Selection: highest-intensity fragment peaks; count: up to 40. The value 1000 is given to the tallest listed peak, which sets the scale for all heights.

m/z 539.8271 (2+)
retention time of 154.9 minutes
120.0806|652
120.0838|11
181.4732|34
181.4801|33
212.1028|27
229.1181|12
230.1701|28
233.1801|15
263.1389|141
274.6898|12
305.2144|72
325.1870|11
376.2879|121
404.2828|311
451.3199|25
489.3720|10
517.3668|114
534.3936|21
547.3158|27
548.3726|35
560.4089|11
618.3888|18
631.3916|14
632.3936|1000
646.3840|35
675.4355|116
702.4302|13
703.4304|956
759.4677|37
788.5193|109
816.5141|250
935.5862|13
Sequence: [+304.2071]-VLDALFP
ID confidence: 95%
Formula: C46[13C]7H84N8[15N]2O13; Calculated monoisotopic mass: 1077.6395 Da; Mass error: +0.1 ppm; Intensity explained: 90%; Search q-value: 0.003; Termini: one end was not made by the enzyme
Ions assigned:
632.3936  b3
703.4304  b4
120.0806  immonium F
404.2828  b1
816.5141  b5
263.1389  y2
376.2879  a1
675.4355  a4
517.3668  b2
788.5193  a5
305.2144  whole tag
229.1181  LD internal
489.3720  a2

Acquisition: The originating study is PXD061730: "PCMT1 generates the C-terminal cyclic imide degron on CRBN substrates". Organisms in this study: Homo sapiens and Mus musculus. Conditions of this sample: run type: fraction series; material: hippocampus; tmt channels: wild type and Crbn knockout mice (4 each); fraction: 14. Digestion was done with trypsin. Fragmentation was carried out by HCD, with Orbitrap Eclipse as the instrument.